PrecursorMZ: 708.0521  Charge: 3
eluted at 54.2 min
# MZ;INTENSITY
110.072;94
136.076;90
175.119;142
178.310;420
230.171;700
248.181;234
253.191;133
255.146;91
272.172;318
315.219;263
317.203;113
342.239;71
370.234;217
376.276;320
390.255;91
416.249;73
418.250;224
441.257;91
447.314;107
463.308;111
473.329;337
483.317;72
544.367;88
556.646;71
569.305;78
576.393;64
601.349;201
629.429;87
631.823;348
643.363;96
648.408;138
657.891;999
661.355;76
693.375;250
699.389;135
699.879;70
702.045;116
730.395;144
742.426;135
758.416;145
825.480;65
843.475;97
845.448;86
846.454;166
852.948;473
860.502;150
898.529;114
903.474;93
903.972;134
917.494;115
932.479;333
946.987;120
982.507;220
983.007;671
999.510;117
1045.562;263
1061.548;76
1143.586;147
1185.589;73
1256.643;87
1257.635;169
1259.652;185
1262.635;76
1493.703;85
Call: [TMT6plex]-STPQSIW[Dioxidation]YGPDRPK[TMT6plex]
Estimated confidence: probable, 90%
Modified residues: a TMT 6/10/11-plex tag on the N-terminus, dioxidation on W7 and a TMT 6/10/11-plex tag on K14; Precursor mass error: +4.0 ppm; Intensity explained: 36%; Backbone bonds with an ion: 10 of 13
Matched peaks: 136.076 immonium Y, 230.171 cleaved tag, 315.219 y3^2, 317.203 b1, 376.276 y1, 390.255 a2, 418.250 b2, 441.257 y6-NH3^2, 473.329 y2, 629.429 y3, 631.823 y8-NH3^2, 643.363 b4, 702.045 prec-H2O^3, 730.395 b5, 843.475 b6, 852.948 y12^2, 898.529 y6, 903.474 y13^2, 903.972 y13^2+i, 1061.548 b7, 1262.635 y8-NH3, 1493.703 b11

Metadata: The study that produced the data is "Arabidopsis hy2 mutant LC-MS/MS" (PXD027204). Organism: Arabidopsis thaliana. The sample: strain: Col-4; material: seedlings; genotype: wild type; medium: half-strength Murashige and Skoog, 1% sucrose, agar; fraction: 5. Peptides were produced with trypsin as the protease. Which instrument and fragmentation? Orbitrap Fusion Lumos and HCD.